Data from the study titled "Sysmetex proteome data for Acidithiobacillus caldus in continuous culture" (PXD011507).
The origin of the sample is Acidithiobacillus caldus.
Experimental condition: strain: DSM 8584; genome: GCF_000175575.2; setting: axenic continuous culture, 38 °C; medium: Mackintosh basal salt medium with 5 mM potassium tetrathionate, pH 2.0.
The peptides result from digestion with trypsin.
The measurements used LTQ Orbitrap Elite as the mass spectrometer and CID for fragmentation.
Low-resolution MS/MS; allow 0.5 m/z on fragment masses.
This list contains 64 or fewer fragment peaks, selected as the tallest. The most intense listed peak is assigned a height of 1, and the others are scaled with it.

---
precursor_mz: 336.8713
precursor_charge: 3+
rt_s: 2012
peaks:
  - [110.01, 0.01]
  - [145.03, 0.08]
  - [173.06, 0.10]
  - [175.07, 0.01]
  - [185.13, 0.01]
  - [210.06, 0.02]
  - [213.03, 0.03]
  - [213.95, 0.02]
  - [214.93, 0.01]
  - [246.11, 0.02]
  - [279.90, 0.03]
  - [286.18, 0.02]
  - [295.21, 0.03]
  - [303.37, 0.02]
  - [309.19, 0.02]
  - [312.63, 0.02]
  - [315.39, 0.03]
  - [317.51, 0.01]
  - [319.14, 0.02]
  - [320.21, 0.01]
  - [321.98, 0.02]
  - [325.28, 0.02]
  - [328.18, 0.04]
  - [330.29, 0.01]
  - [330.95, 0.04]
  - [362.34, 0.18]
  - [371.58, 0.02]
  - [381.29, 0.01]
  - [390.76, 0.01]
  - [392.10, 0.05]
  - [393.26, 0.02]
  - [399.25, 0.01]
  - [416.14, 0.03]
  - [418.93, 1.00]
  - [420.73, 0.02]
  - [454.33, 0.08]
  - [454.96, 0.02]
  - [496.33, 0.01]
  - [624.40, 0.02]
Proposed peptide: TAIVQIHAR (confident, 99%)
PTMs: none
Formula: C44H77N15O12
Theoretical neutral mass: 1007.5876 Da
Matched intensity: 72%
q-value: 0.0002
Taxon: Acidithiobacillus caldus
Residues whose order the peaks leave open: V4-R9
Peaks accounted for:
362.34,y6(2+)
418.93,y7(2+)
454.33,y8(2+)
303.37,y8(3+)
173.06,b2
286.18,b3
145.03,a2
330.95,prec-H2O(3+)